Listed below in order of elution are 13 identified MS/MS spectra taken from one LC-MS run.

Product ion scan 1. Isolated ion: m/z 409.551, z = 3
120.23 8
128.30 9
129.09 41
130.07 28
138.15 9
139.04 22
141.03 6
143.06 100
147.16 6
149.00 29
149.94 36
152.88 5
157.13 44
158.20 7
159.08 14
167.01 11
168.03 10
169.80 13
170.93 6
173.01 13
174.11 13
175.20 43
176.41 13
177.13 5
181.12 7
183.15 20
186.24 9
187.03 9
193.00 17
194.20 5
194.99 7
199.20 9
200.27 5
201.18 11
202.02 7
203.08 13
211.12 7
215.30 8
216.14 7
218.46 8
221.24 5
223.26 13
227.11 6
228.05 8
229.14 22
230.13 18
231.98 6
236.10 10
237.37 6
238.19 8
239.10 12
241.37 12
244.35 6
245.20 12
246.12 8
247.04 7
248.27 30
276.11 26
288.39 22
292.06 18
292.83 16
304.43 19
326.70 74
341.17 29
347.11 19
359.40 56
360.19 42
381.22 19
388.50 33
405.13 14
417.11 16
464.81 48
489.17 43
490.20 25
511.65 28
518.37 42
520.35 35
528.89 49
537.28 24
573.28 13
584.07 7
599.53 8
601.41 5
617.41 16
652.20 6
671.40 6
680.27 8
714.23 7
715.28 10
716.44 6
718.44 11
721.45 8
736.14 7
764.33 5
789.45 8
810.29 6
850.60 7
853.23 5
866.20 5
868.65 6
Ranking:
  AVQFEHRPSR (probable, 90%)
Matched intensity: 28%
Identified fragments:
m/z 143.06: a2
m/z 326.70: y5++
m/z 359.40: y3
m/z 528.89: y8++
m/z 464.81: y7++
m/z 157.13: y1-H2O
m/z 175.20: y1
m/z 341.17: y3-H2O
m/z 288.39: b5++
m/z 120.23: immonium F

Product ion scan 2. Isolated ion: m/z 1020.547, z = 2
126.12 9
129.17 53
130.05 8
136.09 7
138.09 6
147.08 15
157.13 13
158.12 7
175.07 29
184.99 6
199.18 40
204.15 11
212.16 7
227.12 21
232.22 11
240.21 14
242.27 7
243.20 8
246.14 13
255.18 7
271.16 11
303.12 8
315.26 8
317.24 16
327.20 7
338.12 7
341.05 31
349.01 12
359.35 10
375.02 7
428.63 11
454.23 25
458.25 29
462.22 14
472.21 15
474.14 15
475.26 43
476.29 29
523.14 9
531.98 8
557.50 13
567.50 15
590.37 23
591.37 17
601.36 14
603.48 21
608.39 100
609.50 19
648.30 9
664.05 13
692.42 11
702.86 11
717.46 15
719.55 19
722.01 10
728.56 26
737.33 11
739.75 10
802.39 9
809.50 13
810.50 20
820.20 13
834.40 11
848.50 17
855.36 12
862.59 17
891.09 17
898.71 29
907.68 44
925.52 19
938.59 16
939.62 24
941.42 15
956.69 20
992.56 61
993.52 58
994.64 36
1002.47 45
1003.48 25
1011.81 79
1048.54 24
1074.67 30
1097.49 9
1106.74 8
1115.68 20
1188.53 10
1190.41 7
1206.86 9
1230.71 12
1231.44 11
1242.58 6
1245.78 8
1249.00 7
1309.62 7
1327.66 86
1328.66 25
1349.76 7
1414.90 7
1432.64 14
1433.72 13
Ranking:
  LIAGTEKPDAGHLEPGHGLK (secure, 99%)
Matched intensity: 39%
Identified fragments:
m/z 608.39: y6
m/z 1327.66: y13
m/z 1011.81: precursor-H2O++
m/z 129.17: y1-H2O
m/z 907.68: y18++
m/z 199.18: a2
m/z 728.56: y14++
m/z 454.23: y4
m/z 1328.66: y13 13C
m/z 590.37: y6-H2O
m/z 227.12: b2
m/z 810.50: b8
m/z 1115.68: y11
m/z 925.52: b9
m/z 609.50: y6 13C
m/z 317.24: y3
m/z 147.08: y1
m/z 1432.64: b14
m/z 1433.72: b14 13C
m/z 1230.71: y12
m/z 737.33: y7
m/z 243.20: y2-NH3
m/z 1190.41: b12
m/z 327.20: a4
m/z 1309.62: y13-H2O
m/z 1414.90: b14-H2O
m/z 242.27: y2-H2O
m/z 338.12: b4-NH3

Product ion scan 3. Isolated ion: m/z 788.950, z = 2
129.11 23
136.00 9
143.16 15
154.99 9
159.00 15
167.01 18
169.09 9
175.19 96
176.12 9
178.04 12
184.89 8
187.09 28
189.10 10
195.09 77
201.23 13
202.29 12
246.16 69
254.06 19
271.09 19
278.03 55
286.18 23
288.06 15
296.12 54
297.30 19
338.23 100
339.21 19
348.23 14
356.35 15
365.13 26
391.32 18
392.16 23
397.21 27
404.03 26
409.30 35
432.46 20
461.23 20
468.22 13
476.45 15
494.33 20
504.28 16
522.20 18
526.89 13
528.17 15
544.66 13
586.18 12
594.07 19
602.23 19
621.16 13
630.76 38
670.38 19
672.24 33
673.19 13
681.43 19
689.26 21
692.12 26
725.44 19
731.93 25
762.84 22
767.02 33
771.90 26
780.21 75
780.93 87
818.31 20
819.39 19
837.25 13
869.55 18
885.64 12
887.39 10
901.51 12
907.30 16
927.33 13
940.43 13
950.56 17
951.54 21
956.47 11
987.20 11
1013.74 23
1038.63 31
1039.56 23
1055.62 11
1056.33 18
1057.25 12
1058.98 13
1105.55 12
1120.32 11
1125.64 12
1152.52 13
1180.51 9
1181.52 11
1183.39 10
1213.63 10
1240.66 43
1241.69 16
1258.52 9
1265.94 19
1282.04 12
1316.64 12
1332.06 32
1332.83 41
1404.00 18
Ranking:
  GHTLIVTLNRPEAR (secure, 99%)
Matched intensity: 31%
Identified fragments:
m/z 175.19: y1
m/z 780.93: precursor-NH3++
m/z 195.09: b2
m/z 780.21: precursor-H2O++
m/z 246.16: y2
m/z 296.12: b3
m/z 409.30: b4
m/z 1038.63: y9-NH3
m/z 692.12: y12++
m/z 1039.56: y9-NH3 13C
m/z 494.33: a5
m/z 725.44: y6-NH3
m/z 391.32: b4-H2O
m/z 522.20: b5
m/z 504.28: b5-H2O
m/z 956.47: y8
m/z 1055.62: y9

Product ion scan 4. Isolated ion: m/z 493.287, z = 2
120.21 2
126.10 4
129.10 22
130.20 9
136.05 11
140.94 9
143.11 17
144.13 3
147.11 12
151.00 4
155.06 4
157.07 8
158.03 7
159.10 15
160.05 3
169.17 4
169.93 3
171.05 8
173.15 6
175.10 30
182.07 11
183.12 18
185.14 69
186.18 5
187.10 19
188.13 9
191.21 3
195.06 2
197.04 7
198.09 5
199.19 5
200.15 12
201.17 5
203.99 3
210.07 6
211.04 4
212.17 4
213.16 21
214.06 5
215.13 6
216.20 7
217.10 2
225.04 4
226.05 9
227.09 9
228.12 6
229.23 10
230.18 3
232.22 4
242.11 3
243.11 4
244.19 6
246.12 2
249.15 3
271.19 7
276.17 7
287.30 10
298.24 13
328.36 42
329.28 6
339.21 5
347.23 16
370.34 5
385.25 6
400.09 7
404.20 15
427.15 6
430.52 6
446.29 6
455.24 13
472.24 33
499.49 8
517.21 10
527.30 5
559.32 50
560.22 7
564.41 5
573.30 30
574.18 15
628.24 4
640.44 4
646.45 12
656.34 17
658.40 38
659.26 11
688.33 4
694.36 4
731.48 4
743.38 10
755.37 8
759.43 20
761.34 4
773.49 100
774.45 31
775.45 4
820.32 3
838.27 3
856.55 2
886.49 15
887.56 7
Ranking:
  VLDVSPVTR (secure, 99%)
Matched intensity: 45%
Identified fragments:
m/z 773.49: y7
m/z 185.14: a2
m/z 559.32: y5
m/z 328.36: b3
m/z 658.40: y6
m/z 472.24: y4
m/z 774.45: y7 13C
m/z 175.10: y1
m/z 213.16: b2
m/z 886.49: y8
m/z 455.24: y4-NH3
m/z 659.26: y6 13C
m/z 755.37: y7-H2O
m/z 157.07: y1-H2O
m/z 560.22: y5 13C
m/z 276.17: y2
m/z 887.56: y8 13C
m/z 640.44: y6-H2O
m/z 195.06: b2-H2O

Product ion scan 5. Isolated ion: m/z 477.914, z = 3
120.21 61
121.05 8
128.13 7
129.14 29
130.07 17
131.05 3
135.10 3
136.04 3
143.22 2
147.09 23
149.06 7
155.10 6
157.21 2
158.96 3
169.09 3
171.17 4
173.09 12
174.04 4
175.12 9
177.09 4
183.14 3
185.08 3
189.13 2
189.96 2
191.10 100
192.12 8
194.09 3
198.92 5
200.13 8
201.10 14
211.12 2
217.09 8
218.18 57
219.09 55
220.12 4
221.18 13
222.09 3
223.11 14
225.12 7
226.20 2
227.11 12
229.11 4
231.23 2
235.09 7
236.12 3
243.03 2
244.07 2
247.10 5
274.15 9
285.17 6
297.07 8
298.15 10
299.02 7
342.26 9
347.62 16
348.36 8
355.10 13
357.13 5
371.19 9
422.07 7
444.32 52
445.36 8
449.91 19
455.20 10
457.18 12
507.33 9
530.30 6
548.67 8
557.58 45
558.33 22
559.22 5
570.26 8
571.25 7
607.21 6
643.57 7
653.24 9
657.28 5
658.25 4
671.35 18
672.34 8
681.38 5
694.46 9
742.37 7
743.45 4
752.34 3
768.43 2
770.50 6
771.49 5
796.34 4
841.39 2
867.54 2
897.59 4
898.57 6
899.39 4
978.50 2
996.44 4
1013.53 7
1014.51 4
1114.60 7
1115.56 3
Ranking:
  AFVTDGFHLPEAK (secure, 99%)
Matched intensity: 46%
Identified fragments:
m/z 191.10: a2
m/z 120.21: immonium F
m/z 218.18: y2
m/z 444.32: y4
m/z 557.58: y5 or y10++
m/z 129.14: y1-H2O
m/z 147.09: y1
m/z 449.91: y8++
m/z 347.62: y6++
m/z 201.10: b2-H2O or y2-NH3
m/z 507.33: y9++
m/z 694.46: y6
m/z 445.36: y4 13C
m/z 1114.60: y10
m/z 1013.53: y9
m/z 898.57: y8
m/z 899.39: y8 13C
m/z 1014.51: y9 13C
m/z 1115.56: y10 13C
m/z 841.39: y7

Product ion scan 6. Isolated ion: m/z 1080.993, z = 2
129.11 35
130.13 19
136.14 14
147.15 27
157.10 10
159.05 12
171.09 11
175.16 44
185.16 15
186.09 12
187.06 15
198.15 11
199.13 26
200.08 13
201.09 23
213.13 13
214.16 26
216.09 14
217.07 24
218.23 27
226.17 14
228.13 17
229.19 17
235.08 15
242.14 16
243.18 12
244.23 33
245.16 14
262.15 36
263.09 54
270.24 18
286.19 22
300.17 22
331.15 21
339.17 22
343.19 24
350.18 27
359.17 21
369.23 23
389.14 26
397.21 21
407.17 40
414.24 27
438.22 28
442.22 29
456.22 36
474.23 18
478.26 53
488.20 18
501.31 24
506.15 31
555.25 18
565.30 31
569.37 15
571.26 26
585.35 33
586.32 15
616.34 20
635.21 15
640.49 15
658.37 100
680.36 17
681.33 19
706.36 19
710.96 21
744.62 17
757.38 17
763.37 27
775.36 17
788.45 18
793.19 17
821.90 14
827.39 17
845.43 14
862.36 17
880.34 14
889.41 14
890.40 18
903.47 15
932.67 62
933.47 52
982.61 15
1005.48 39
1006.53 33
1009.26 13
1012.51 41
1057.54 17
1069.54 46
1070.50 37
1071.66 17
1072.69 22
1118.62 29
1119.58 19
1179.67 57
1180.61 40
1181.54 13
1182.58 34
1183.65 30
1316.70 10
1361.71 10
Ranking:
  M(+15.99)DSGVETGSVIGGQFDSM(+15.99)LAK (secure, 99%)
Matched intensity: 30%
Identified fragments:
m/z 263.09: b2
m/z 478.26: y4
m/z 1069.54: y10
m/z 1012.51: y9
m/z 407.17: b4
m/z 1070.50: y10 13C
m/z 129.11: y1-H2O
m/z 1182.58: y11
m/z 565.30: y5
m/z 506.15: b5
m/z 1183.65: y11 13C
m/z 350.18: b3
m/z 218.23: y2
m/z 147.15: y1
m/z 389.14: b4-H2O
m/z 201.09: y2-NH3
m/z 331.15: y3
m/z 488.20: b5-H2O
m/z 680.36: y6
m/z 862.36: b9-H2O
m/z 827.39: y7
m/z 793.19: b8
m/z 775.36: b8-H2O
m/z 235.08: a2
m/z 635.21: b6
m/z 880.34: b9

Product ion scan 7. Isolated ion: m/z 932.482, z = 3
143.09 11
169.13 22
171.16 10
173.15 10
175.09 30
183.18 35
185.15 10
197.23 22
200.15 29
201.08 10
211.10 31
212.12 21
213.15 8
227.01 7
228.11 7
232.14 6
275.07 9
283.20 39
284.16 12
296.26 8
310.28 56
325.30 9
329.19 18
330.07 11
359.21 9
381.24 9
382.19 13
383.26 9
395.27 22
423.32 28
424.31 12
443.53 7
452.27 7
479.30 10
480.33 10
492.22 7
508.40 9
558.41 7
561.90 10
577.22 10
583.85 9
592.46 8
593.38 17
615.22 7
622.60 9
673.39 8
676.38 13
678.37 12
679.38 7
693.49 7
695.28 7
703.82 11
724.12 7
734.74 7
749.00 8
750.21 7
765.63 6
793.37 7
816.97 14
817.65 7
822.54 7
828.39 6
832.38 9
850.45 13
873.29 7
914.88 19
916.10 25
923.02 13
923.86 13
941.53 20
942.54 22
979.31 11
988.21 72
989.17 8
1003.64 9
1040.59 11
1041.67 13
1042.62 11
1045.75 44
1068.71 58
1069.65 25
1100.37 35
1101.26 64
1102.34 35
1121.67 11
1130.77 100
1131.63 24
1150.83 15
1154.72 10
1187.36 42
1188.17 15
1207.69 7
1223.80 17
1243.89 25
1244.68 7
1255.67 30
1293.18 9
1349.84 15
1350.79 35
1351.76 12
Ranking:
  LPVLLGIDGSPASEVATSHAFDEASRR (probable, 90%)
Matched intensity: 33%
Identified fragments:
m/z 1130.77: y22++
m/z 988.21: y19++
m/z 310.28: b3
m/z 1045.75: y20++
m/z 1187.36: y23++
m/z 183.18: a2
m/z 211.10: b2
m/z 175.09: y1
m/z 423.32: b4
m/z 916.10: y17++
m/z 1243.89: y24++
m/z 593.38: b6
m/z 1349.84: b14
m/z 923.02: b19++
m/z 832.38: y15++
m/z 1293.18: y25++
m/z 508.40: a5
m/z 724.12: y13++

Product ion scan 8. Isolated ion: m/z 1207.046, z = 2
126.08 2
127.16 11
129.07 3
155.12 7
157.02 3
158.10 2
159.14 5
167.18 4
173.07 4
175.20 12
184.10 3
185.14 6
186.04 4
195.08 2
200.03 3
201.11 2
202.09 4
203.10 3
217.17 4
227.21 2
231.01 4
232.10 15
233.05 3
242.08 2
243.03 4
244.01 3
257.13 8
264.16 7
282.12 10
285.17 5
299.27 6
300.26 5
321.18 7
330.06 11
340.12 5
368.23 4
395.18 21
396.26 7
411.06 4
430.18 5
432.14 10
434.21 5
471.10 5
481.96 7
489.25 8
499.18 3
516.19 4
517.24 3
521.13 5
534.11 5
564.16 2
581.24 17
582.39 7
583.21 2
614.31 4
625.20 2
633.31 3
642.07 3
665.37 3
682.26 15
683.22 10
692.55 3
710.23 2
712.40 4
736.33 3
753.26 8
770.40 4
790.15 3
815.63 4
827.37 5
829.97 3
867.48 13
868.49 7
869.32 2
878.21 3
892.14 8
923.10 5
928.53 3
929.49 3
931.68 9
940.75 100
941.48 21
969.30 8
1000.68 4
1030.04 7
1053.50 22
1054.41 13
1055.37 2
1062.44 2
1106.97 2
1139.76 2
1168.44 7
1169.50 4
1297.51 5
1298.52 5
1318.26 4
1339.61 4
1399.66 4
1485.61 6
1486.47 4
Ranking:
  GANSFGPPSISTEDWNATWYGR (secure, 99%)
Matched intensity: 51%
Identified fragments:
m/z 940.75: y16++
m/z 1053.50: y8
m/z 395.18: y3
m/z 581.24: y4
m/z 682.26: y5
m/z 232.10: y2
m/z 1054.41: y8 13C
m/z 867.48: y7
m/z 175.20: y1
m/z 330.06: b4
m/z 931.68: y16-H2O++
m/z 753.26: y6
m/z 396.26: y3 13C
m/z 1168.44: y9
m/z 868.49: y7 13C
m/z 582.39: y4 13C
m/z 1485.61: y12
m/z 159.14: immonium W
m/z 534.11: b6
m/z 1297.51: y10
m/z 516.19: b6-H2O
m/z 614.31: b7-NH3
m/z 1486.47: y12 13C
m/z 243.03: b3
m/z 1169.50: y9 13C
m/z 928.53: b10
m/z 736.33: y6-NH3
m/z 129.07: b2
m/z 157.02: y1-H2O
m/z 710.23: b8-H2O

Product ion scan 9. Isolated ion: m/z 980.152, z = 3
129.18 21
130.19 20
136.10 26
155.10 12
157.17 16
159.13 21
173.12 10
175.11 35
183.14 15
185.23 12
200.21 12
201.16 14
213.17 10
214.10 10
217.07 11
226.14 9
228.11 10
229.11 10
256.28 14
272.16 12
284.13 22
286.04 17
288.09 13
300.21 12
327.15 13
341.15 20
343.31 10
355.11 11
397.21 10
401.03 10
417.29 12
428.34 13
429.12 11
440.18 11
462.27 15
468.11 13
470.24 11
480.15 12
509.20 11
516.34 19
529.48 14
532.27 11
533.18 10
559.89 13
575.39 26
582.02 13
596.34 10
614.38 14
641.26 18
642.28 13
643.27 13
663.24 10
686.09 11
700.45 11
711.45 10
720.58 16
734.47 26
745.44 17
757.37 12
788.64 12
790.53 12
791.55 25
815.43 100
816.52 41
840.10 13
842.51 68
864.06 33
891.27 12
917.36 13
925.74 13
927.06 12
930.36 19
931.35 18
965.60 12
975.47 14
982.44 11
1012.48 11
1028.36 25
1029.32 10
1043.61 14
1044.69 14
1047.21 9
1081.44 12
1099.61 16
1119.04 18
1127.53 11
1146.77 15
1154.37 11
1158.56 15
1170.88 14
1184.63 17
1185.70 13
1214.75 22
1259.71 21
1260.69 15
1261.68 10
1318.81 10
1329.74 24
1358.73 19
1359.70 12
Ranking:
  AKGHDTFC(+57.02)PLGPWIVTDLDPSDVELR (secure, 99%)
Matched intensity: 32%
Identified fragments:
m/z 815.43: y7
m/z 816.52: y7 13C
m/z 175.11: y1
m/z 734.47: b13++
m/z 129.18: b3++
m/z 159.13: immonium W
m/z 1259.71: y11
m/z 930.36: y8
m/z 516.34: y4
m/z 1358.73: y12
m/z 1184.63: b11
m/z 157.17: y1-H2O
m/z 183.14: b2-NH3
m/z 1158.56: y10
m/z 1260.69: y11 13C
m/z 1043.61: y9
m/z 288.09: y2
m/z 917.36: b8
m/z 1185.70: b11 13C
m/z 417.29: y3
m/z 1359.70: y12 13C
m/z 200.21: b2
m/z 757.37: b7
m/z 1127.53: b10
m/z 509.20: b5

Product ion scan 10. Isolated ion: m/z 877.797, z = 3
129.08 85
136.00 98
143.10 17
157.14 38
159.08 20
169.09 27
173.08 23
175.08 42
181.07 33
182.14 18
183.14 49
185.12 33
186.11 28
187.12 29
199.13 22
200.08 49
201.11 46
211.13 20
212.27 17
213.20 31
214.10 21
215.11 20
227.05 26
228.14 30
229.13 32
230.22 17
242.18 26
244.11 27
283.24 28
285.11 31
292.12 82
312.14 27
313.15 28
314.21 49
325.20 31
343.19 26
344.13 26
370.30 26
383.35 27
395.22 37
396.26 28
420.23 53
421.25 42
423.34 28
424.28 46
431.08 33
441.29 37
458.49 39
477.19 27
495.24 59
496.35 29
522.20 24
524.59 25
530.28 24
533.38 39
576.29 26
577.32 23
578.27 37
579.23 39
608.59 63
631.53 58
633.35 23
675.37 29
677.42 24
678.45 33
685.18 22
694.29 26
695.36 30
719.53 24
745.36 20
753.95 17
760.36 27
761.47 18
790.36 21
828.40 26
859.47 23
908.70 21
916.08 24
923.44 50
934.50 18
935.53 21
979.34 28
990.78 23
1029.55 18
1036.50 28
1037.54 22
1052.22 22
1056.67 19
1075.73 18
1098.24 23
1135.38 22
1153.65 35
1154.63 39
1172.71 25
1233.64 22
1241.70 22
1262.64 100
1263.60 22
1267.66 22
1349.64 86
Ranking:
  YQQIADASGIANPDLIHPGQVLTIP (probable, 90%)
Matched intensity: 14%
Identified fragments:
m/z 136.00: immonium Y
m/z 292.12: b2
m/z 420.23: b3
m/z 533.38: b4
m/z 229.13: y2
m/z 312.14: y3-H2O
m/z 719.53: b6
m/z 859.47: b8-H2O
m/z 790.36: b7
m/z 1056.67: y10-H2O
m/z 934.50: b9
m/z 1029.55: b10-H2O

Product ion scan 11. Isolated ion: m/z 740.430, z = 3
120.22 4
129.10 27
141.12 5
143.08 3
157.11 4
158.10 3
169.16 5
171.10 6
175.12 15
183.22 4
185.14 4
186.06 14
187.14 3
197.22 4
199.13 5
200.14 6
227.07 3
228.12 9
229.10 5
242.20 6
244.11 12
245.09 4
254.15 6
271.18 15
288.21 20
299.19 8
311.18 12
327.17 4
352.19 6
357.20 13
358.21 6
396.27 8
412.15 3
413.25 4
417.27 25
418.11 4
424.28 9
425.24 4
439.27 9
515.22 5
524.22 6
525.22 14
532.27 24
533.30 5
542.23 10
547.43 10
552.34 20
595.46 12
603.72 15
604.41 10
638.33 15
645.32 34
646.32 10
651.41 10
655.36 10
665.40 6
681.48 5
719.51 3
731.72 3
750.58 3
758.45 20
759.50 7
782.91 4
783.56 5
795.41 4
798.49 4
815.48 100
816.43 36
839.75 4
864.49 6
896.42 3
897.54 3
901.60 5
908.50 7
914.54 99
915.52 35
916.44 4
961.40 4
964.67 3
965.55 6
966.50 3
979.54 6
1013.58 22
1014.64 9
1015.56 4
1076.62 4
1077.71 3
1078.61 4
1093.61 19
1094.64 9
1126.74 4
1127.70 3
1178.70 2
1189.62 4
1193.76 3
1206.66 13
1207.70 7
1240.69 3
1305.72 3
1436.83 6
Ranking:
  GGALNEIKPVNLVVGLIDELR (secure, 99%)
Matched intensity: 66%
Identified fragments:
m/z 815.48: y7
m/z 914.54: y8
m/z 816.43: y7 13C
m/z 915.52: y8 13C
m/z 645.32: y5
m/z 417.27: y3
m/z 532.27: y4
m/z 1013.58: y9
m/z 288.21: y2
m/z 758.45: y6
m/z 1093.61: b11
m/z 271.18: y2-NH3 or a4
m/z 175.12: y1
m/z 638.33: b7-NH3
m/z 186.06: b3
m/z 525.22: b6-NH3
m/z 1206.66: b12
m/z 542.23: b6
m/z 547.43: b11++
m/z 655.36: b7
m/z 646.32: y5 13C
m/z 1014.64: y9 13C
m/z 1094.64: b11 13C
m/z 396.27: b5-NH3
m/z 299.19: b4
m/z 1207.70: b12 13C
m/z 759.50: y6 13C
m/z 524.22: b6-H2O
m/z 979.54: b10
m/z 1436.83: y13
m/z 533.30: y4 13C
m/z 515.22: y4-NH3
m/z 1189.62: b12-NH3
m/z 157.11: y1-H2O
m/z 1076.62: b11-NH3
m/z 418.11: y3 13C
m/z 839.75: y15++
m/z 782.91: y14++
m/z 413.25: b5
m/z 1126.74: y10
m/z 1077.71: b11-NH3 13C
m/z 1240.69: y11
m/z 1305.72: b13

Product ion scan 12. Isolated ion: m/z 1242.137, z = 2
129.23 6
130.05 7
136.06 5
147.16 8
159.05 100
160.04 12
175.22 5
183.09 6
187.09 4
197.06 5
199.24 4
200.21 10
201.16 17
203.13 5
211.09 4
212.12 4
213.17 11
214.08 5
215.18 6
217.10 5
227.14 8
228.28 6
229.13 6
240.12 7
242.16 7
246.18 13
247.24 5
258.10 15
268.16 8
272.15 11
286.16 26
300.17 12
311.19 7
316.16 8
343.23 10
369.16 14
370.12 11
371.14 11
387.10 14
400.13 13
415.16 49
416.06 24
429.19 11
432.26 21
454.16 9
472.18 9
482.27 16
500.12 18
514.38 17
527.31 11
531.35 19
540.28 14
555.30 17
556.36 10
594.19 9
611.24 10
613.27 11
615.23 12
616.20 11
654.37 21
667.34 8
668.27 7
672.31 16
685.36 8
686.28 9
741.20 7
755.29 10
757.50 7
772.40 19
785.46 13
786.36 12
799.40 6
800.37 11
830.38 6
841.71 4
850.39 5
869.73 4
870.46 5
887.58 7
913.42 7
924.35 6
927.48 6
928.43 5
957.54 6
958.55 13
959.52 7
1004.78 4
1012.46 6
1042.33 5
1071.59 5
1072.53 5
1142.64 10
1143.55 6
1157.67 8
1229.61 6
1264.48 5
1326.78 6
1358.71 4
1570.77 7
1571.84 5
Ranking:
  DLWVTGLQPDTDAIADQLVADVK (secure, 99%)
Matched intensity: 42%
Identified fragments:
m/z 159.05: immonium W
m/z 415.16: b3
m/z 432.26: y4
m/z 654.37: b6-H2O
m/z 772.40: y7
m/z 531.35: y5
m/z 514.38: b4 or y5-NH3
m/z 201.16: a2
m/z 672.31: b6
m/z 387.10: a3
m/z 785.46: b7
m/z 958.55: y9
m/z 246.18: y2
m/z 615.23: b5
m/z 1142.64: y11
m/z 343.23: y3-H2O
m/z 147.16: y1
m/z 913.42: b8
m/z 130.05: y1-NH3
m/z 887.58: y8
m/z 757.50: a7
m/z 1570.77: y15
m/z 959.52: y9 13C
m/z 1143.55: y11 13C
m/z 870.46: y8-NH3
m/z 1571.84: y15 13C
m/z 1071.59: y10
m/z 212.12: b2-NH3
m/z 211.09: b2-H2O
m/z 1358.71: y13

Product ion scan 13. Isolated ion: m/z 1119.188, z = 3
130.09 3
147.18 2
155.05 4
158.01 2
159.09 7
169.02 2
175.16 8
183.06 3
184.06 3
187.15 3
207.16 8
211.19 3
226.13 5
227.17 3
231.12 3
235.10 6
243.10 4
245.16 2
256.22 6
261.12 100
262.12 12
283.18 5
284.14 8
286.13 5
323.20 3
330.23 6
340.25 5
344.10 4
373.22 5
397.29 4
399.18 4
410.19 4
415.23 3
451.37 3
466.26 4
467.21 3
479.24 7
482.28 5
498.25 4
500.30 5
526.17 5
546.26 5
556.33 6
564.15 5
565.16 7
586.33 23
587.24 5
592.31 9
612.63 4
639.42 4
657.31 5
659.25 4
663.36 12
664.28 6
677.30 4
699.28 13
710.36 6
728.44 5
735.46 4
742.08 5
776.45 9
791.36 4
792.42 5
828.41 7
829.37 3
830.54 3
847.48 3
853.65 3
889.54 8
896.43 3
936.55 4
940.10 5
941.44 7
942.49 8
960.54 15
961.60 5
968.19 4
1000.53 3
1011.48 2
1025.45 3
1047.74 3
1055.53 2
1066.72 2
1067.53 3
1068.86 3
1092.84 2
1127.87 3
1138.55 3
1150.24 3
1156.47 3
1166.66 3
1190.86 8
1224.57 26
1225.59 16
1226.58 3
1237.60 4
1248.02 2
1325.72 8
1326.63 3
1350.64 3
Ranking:
  LFLDPTQTYSC(+57.02)AYFERDDMTLEEAQLAK (probable, 90%)
Matched intensity: 25%
Identified fragments:
m/z 261.12: b2
m/z 586.33: b5
m/z 699.28: b12++
m/z 889.54: y15-H2O++
m/z 587.24: b5 13C
m/z 1166.66: b10
m/z 147.18: y1

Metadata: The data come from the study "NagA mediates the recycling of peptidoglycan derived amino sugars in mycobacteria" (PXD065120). Origin (species): Mycolicibacterium smegmatis. Conditions of this sample: material: whole cells; medium: Middlebrook 7H9; time: mid-exponential phase (OD600 0.8); genotype: nagA deletion mutant. The peptides result from digestion with trypsin. Run on Orbitrap Fusion. Fragments were measured at unit resolution, so match them within 0.5 m/z.